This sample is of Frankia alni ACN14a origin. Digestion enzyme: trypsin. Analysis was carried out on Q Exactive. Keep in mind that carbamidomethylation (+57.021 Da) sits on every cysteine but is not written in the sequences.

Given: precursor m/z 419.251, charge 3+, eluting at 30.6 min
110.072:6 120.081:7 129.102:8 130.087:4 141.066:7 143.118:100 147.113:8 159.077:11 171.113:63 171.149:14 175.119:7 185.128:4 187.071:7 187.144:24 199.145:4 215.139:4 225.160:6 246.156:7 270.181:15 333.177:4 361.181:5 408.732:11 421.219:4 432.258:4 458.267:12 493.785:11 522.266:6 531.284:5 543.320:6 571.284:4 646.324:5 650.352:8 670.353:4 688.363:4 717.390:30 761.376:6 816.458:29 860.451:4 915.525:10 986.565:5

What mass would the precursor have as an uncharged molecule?
1254.731 Da, from (m/z − 1.00728) × 3.

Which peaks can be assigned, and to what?
147.113 y1; 717.390 y6; 816.458 y7; 408.732 y7^2; 915.525 y8; 458.267 y8^2; 986.565 y9; 493.785 y9^2; 543.320 y10^2; 171.113 b2; 270.181 b3; 129.102 y1-18; 130.087 y1-17; 432.258 b9-18^2; 143.118 a2; 159.077 internal GE-28; 171.149 internal VV-28; 187.071 internal GE; 199.145 internal VV

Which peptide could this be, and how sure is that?
AVVAVVGERLDK
Estimated probability: 99%

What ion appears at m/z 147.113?
m/z 147.113 is identified as y1, representing the last residue (K), charge 1+.

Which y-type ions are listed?
y1, y6, y7, y8, y9 and y10.

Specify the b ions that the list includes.
b2 and b3.